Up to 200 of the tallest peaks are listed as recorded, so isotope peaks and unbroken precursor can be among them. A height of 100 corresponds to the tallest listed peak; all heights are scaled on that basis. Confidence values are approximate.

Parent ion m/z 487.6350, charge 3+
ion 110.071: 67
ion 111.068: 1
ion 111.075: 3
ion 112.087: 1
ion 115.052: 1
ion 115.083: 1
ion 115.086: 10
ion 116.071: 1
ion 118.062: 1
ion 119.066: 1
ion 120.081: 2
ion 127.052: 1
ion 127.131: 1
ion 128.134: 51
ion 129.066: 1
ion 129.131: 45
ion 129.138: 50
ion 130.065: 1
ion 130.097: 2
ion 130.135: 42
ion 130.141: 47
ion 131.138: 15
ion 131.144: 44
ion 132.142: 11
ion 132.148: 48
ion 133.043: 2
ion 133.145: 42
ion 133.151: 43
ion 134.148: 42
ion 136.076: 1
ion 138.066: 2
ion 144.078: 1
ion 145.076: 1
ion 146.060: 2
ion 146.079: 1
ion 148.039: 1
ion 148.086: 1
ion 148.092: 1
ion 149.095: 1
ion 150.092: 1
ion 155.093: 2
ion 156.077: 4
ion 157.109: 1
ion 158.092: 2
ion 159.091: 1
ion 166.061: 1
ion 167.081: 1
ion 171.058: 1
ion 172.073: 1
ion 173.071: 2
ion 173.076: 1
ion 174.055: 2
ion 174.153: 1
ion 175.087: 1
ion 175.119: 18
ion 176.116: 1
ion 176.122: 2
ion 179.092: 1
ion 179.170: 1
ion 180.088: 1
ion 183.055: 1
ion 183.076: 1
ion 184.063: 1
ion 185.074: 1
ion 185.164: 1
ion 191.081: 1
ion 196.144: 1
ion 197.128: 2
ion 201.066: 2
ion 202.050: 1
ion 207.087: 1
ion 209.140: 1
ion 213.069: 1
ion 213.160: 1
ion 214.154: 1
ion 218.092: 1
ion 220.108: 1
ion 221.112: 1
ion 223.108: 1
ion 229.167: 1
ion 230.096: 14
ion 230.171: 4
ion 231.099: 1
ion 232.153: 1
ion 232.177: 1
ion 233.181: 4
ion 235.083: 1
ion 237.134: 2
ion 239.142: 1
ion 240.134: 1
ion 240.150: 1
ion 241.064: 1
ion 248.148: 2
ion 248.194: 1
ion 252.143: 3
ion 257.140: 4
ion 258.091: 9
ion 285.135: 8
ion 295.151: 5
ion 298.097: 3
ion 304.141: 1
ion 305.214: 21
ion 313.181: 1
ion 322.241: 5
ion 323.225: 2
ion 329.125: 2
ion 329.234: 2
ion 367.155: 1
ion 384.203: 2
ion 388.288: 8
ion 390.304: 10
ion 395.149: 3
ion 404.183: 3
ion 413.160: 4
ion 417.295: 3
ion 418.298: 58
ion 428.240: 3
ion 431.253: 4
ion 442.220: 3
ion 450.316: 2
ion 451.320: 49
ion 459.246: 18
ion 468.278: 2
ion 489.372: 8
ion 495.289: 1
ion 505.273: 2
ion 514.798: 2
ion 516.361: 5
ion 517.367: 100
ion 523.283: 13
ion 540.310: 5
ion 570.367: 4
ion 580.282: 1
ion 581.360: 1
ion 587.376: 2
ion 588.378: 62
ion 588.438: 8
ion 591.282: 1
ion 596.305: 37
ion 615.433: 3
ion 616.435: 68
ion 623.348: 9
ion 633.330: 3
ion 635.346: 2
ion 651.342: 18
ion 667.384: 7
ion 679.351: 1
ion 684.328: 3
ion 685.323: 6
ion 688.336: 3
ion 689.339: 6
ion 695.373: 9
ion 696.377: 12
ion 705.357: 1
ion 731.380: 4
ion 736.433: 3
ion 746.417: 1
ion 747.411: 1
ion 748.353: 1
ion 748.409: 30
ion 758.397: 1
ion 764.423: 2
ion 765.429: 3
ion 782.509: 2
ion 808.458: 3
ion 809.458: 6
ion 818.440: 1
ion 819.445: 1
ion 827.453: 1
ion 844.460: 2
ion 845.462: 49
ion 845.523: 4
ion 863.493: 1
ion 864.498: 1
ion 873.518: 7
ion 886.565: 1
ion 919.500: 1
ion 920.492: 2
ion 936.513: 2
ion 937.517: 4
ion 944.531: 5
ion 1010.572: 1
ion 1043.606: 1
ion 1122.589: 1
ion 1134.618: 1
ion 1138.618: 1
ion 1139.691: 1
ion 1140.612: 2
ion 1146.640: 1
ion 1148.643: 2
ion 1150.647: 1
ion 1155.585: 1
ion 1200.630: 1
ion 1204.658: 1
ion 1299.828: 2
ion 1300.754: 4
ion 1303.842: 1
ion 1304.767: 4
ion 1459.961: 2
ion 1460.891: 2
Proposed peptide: [TMTpro]-LVVPC[Carbamidomethyl]HK[TMTpro] (very high)
Modified residues: a TMTpro tag on the N-terminus, carbamidomethylation on C5 and a TMTpro tag on K7 | Error: +0.1 ppm | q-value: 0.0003 | From protein: Tyrosine-protein kinase Fyn (Fyn, Q62844) | Residues: 242-248 | Organism: Rattus norvegicus | Precursor neutral mass: 1459.883 Da
What each peak is: 110.071: H immonium, 111.075: H immonium isotope, 127.131: reporter, 128.134: reporter, 129.131: reporter, 129.138: reporter, 130.135: reporter, 130.141: reporter, 131.138: reporter, 131.144: reporter, 132.142: reporter, 132.148: reporter, 133.043: C(cam) immonium, 133.145: reporter, 133.151: reporter, 134.148: reporter, 197.128: internal VP, 230.096: internal PC[Carbamidomethyl]-CO, 231.099: internal PC[Carbamidomethyl]-CO isotope, 258.091: internal PC[Carbamidomethyl], 298.097: internal C[Carbamidomethyl]H, 305.214: intact tag, 390.304: a1, 395.149: internal PC[Carbamidomethyl]H, 418.298: b1, 451.320: y1, 489.372: a2, 517.367: b2, 570.367: y2-H2O, 588.378: y2, 588.438: a3, 616.435: b3, 731.380: y3-NH3, 748.409: y3, 827.453: y4-H2O, 845.462: y4, 845.523: a5, 873.518: b5, 944.531: y5, 1010.572: b6, 1043.606: y6, 1460.891: precursor

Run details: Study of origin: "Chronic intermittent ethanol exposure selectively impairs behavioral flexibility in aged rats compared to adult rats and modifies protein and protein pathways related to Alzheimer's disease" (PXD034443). Sample organism: Rattus norvegicus. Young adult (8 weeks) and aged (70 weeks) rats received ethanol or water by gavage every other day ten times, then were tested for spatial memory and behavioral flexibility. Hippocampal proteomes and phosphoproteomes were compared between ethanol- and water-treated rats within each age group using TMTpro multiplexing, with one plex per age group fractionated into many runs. Sample conditions: material: hippocampus; time: aged (70 weeks old at start); tmt mix: ethanol gavage and water gavage rats; fraction: 18. The digesting enzyme was trypsin. Instrument used: Q Exactive HF.